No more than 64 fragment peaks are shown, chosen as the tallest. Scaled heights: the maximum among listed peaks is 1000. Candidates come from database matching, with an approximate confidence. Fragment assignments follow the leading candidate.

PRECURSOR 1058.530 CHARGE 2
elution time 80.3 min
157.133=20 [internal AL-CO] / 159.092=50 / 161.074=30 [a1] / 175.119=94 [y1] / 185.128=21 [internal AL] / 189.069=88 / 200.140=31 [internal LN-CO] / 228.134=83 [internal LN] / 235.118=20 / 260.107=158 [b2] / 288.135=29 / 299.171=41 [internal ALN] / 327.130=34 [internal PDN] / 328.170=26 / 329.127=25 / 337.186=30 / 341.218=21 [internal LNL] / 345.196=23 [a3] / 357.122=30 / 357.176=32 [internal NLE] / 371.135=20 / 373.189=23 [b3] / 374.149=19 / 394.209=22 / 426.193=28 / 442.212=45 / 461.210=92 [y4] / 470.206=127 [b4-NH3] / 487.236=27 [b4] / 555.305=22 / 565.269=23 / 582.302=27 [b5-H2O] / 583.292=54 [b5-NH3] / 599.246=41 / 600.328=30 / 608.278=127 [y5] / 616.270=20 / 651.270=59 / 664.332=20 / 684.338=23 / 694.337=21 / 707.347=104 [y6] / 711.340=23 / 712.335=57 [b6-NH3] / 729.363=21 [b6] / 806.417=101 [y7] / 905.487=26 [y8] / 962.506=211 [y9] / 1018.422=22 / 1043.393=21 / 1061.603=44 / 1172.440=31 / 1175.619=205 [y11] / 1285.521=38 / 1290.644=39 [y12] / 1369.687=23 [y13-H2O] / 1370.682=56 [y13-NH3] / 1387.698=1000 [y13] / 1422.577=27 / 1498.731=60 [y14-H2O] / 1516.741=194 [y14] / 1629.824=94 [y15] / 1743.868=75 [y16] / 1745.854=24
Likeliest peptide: M(+57.02)ALNLEPDNVGVVVFGNDR
P(correct): 80%
Not ruled out: (+57.02)-MALNLEPDNVGVVVFGNDR [10%]
The site of the modification is ambiguous.
Protein's organism: Dreissena polymorpha

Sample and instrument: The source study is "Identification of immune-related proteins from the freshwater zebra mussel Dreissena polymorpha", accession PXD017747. Sample origin: Dreissena polymorpha. The digestion used trypsin. Data were collected on Q Exactive HF.